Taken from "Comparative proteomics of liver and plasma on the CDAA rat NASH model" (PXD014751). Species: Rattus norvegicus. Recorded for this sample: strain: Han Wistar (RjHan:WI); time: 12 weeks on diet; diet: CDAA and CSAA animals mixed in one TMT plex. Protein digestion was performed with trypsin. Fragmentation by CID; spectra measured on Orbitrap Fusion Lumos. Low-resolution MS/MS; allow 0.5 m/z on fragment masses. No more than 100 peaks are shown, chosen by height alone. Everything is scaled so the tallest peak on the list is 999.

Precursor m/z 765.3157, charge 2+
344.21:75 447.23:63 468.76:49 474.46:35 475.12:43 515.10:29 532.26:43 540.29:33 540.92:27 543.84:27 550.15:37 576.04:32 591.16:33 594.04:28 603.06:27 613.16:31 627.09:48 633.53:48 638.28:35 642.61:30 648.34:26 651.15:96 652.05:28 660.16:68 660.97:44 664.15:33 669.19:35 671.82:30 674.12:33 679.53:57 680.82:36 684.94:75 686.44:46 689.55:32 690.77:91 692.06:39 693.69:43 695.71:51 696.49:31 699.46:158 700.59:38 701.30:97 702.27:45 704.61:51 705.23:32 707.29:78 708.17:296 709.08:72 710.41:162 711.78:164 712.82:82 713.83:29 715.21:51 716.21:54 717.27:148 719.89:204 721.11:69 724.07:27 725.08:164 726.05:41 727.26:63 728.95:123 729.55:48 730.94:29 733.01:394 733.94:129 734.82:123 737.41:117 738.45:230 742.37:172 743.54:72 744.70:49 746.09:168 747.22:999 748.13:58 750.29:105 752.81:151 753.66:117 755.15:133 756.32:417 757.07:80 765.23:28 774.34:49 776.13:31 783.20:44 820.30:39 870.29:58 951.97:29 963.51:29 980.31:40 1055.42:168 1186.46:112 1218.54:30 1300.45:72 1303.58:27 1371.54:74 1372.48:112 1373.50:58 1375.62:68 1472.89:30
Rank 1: (tmt)-NMGQC(cam)C(cam)C(cam)AGSR
P(correct): 0.65
Could also be: none in contention
Ions assigned:
precursor-H2O++ 756.32
y(9) 1055.42
y(6) 710.41
y(10) 1186.46
b(1) 344.21
a(2) 447.23
y(7) 870.29
b(5) 820.30